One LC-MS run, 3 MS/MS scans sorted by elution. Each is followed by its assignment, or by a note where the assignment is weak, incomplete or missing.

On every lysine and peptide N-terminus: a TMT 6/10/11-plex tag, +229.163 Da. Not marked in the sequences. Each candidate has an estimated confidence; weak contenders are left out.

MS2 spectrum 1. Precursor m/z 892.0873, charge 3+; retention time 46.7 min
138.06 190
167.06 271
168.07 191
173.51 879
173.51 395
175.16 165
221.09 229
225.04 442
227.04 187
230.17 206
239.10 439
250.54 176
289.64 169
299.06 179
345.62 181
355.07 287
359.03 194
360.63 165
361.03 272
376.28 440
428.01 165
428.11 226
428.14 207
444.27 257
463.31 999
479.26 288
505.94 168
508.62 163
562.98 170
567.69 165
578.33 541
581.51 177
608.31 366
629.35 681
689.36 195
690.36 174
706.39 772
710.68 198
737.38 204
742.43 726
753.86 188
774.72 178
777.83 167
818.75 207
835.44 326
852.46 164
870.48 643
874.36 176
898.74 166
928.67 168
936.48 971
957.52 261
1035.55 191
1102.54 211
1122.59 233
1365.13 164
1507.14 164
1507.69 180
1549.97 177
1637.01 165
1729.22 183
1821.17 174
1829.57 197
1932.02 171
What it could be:
* VDNALQSGNS[+79.9663]QESVTEQDSK - probable
* VDNALQSGNSQES[+79.9663]VTEQDSK - outside chance
The fragments leave the site open.
Modifications: phosphorylation on S10
Formula: C100[13C]8H179N28[15N]2O46P
Bonds covered: 14 of 19
Labelled peaks, assuming the first: 376.28 y1 | 463.31 y2 | 578.33 y3 | 706.39 y4 | 835.44 y5 | 936.48 y6 | 1035.55 y7 | 1122.59 y8 | 690.36 y10^2+ | 444.27 b2 | 629.35 b4 | 742.43 b5 | 870.48 b6 | 957.52 b7 | 689.36 y4-NH3 | 230.17 intact tag

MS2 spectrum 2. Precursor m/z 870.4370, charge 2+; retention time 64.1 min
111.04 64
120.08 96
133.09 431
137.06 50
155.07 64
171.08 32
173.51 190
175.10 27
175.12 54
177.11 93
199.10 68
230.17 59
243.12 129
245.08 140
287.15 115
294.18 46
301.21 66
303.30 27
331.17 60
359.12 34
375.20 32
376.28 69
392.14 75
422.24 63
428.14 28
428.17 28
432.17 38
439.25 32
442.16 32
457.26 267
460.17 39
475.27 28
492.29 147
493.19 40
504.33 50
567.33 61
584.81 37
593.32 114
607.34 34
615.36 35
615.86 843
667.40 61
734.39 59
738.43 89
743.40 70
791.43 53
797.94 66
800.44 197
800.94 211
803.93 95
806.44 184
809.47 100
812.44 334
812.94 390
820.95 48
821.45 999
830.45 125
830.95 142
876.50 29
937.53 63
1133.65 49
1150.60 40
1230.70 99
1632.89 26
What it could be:
* ASS[+79.9663]PPDRIDIFGR - favoured
* AS[+79.9663]SPPDRIDIFGR - outside chance
The fragments leave the site open.
Taxon: Homo sapiens
Labelled peaks, assuming the first: 175.12 y1 | 492.29 y4 | 876.50 y7 | 593.32 y10^2+ | 301.21 b1 | 457.26 b3-H3PO4 | 1150.60 b9-H3PO4 | 734.39 b12-H3PO4^2+ | 821.45 p-H3PO4^2+ | 120.08 immonium F | 230.17 intact tag

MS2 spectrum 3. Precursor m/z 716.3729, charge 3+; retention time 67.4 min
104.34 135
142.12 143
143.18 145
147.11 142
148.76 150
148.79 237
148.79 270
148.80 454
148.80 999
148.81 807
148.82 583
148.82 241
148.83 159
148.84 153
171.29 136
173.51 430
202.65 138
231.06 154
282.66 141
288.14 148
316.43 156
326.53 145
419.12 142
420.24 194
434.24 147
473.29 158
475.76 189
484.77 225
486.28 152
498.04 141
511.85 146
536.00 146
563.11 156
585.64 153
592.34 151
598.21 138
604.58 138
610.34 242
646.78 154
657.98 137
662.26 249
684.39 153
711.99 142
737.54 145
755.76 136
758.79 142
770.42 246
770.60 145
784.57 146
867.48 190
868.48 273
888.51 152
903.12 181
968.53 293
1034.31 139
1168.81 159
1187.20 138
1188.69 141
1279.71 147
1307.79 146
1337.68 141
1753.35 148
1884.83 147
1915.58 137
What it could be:
* EQTLS[+79.9663]PTITSGLHNIAR - favoured
* EQT[+79.9663]LSPTITSGLHNIAR - outside chance
The fragments leave the site open.
Taxon: Homo sapiens
Labelled peaks, assuming the first: 473.29 y4 | 610.34 y5 | 867.48 y8 | 434.24 y8^2+ | 968.53 y9 | 484.77 y9^2+ | 1279.71 y12 | 475.76 y9-H2O^2+ | 770.42 b5-H3PO4

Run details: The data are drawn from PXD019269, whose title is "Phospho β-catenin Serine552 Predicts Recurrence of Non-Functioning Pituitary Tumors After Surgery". The analysed material came from Homo sapiens. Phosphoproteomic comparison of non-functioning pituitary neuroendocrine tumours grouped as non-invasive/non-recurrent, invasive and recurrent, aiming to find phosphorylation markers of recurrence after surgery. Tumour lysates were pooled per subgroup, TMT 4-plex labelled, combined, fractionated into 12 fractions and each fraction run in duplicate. Sample details: material: pituitary tumour tissue; clinical group: non-functioning pituitary tumour; extract: TiO2 phosphopeptide enrichment; tmt channels: non-invasive/non-recurrent (126), invasive (127, 129), recurrent (130); fraction: bRPLC fraction 11. The enzyme used for digestion was trypsin. Instrument: LTQ Orbitrap, HCD.